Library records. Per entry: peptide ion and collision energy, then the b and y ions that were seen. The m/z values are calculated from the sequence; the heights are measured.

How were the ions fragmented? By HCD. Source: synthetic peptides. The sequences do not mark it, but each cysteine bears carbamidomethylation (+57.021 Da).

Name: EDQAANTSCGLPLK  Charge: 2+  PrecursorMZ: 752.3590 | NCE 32
147.113 = 999 y1; 260.197 = 188 y2; 357.250 = 727 y3; 373.135 = 372 b3; 438.236 = 11 y8²⁺;
470.334 = 97 y4; 515.210 = 96 b5; 527.355 = 89 y5; 687.386 = 51 y6; 875.466 = 246 y8;
989.508 = 427 y9; 1060.546 = 292 y10; 1131.583 = 285 y11

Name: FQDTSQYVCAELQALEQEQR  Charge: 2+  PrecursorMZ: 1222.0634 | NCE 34
175.119 = 999 y1; 276.134 = 724 b2; 303.178 = 593 y2; 391.161 = 324 b3; 432.220 = 334 y3;
492.209 = 311 b4; 560.279 = 651 y4; 689.321 = 496 y5; 802.405 = 515 y6; 873.442 = 620 y7;
1001.501 = 519 y8; 1114.585 = 798 y9; 1243.628 = 277 y10; 1314.665 = 370 y11; 1474.695 = 928 y12;
1573.764 = 654 y13; 1736.827 = 265 y14

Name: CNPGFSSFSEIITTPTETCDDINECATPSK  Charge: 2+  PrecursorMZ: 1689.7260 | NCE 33
147.113 = 262 y1; 234.145 = 318 y2; 275.081 = 658 b2; 331.198 = 999 y3; 432.245 = 451 y4;
792.356 = 283 y7; 906.399 = 363 y8; 1226.515 = 551 b11; 1837.758 = 550 y16

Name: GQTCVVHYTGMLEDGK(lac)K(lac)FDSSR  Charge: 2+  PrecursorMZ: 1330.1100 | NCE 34
175.119 = 400 y1; 186.087 = 288 b2; 262.151 = 111 y2; 287.135 = 322 b3; 349.183 = 976 y3;
464.210 = 162 y4; 611.278 = 112 y5; 811.394 = 140 y6; 1007.962 = 116 y16²⁺; 1068.532 = 999 y8;
1103.494 = 134 b10; 1183.559 = 250 y9; 1312.602 = 177 y10; 1613.748 = 203 y13; 1714.795 = 351 y14;
1877.859 = 124 y15

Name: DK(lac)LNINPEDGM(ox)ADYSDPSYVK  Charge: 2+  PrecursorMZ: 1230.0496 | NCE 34
147.113 = 192 y1; 316.150 = 916 b2; 429.234 = 401 b3; 543.277 = 330 b4; 593.329 = 999 y5;
656.361 = 146 b5; 795.388 = 155 y7

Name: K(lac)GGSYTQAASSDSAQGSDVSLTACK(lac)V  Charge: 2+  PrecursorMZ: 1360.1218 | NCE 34
315.166 = 115 b3; 318.202 = 999 y2; 402.198 = 95 b4; 565.262 = 73 b5; 794.368 = 131 b7;
865.405 = 146 b8; 936.442 = 184 b9; 1023.474 = 59 b10

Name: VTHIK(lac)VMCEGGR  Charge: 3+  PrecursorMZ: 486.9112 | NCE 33
175.119 = 255 y1; 201.123 = 31 b2; 209.606 = 5 y4²⁺; 232.140 = 51 y2; 289.162 = 749 y3;
326.195 = 207 b5²⁺; 338.182 = 431 b3; 375.729 = 71 b6²⁺; 418.204 = 750 y4; 441.249 = 6 b7²⁺;
451.266 = 387 b4; 651.382 = 999 b5; 750.451 = 696 b6; 881.491 = 96 b7

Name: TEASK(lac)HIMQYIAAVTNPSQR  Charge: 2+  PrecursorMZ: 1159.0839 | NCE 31
175.119 = 769 y1; 231.098 = 297 b2; 302.135 = 77 b3; 303.178 = 127 y2; 487.262 = 813 y4;
601.305 = 824 y5; 610.325 = 150 y11²⁺; 631.298 = 139 b10²⁺; 702.353 = 999 y6; 723.358 = 54 b12²⁺;
726.342 = 431 b6; 801.421 = 390 y7; 808.411 = 233 b14²⁺; 839.426 = 695 b7; 864.946 = 83 y15²⁺;
872.458 = 259 y8; 943.496 = 954 y9; 1056.580 = 847 y10; 1098.525 = 215 b9; 1219.643 = 436 y11;
1261.588 = 332 b10; 1347.702 = 498 y12; 1374.672 = 462 b11; 1445.709 = 274 b12; 1478.742 = 474 y13;
1516.746 = 154 b13; 1591.826 = 128 y14; 1830.906 = 441 b16

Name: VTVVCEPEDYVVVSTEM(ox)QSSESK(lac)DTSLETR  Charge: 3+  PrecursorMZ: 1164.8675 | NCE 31
175.119 = 678 y1; 201.123 = 455 b2; 276.167 = 613 y2; 300.192 = 475 b3; 399.260 = 174 b4;
405.209 = 999 y3; 411.204 = 235 y7²⁺; 511.262 = 62 y8²⁺; 518.293 = 601 y4; 605.325 = 217 y5;
619.299 = 280 y10²⁺; 706.331 = 378 y12²⁺; 706.373 = 417 y6; 821.400 = 519 y7; 914.429 = 814 b8;
1021.516 = 78 y8; 1051.973 = 138 y18²⁺; 1108.548 = 857 y9; 1237.591 = 711 y10; 1291.588 = 55 b11;
1324.623 = 139 y11; 1336.601 = 300 b23²⁺; 1411.655 = 477 y12; 1489.724 = 106 b13; 1539.713 = 215 y13;
1677.804 = 193 b15; 1953.882 = 84 b17

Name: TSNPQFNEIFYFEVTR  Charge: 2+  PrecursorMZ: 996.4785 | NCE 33
175.119 = 388 y1; 189.087 = 64 b2; 276.167 = 181 y2; 303.130 = 92 b3; 375.235 = 218 y3;
400.183 = 58 b4; 504.278 = 214 y4; 651.346 = 268 y5; 814.409 = 518 y6; 845.417 = 149 y13²⁺;
961.478 = 908 y7; 1074.562 = 636 y8; 1203.604 = 379 y9; 1317.647 = 756 y10; 1464.716 = 999 y11;
1592.774 = 177 y12; 1689.827 = 222 y13